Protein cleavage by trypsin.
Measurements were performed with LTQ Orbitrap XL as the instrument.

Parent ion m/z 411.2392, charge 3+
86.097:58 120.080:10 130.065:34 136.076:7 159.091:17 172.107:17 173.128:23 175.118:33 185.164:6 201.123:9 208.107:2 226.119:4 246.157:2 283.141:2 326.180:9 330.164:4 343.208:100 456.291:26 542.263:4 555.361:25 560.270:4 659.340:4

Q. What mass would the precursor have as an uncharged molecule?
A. Multiplying (m/z − 1.00728) by 3 gives a neutral mass of 1230.696 Da.

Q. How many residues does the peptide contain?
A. 11 residues long.

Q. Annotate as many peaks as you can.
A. y1 +R (175.118), y2 +A (246.157), y3 +P (343.208), y3(2+) (172.107), y4 +I (456.291), y5 +V (555.361), b2 +SL (201.123), b3 +E (330.164), y3-17 (326.180), b5-18 (560.270), b6-18 (659.340), a2 (173.128), imm L/I (86.097), imm F (120.080)

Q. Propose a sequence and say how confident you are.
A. SLEFTVVIPAR - 99%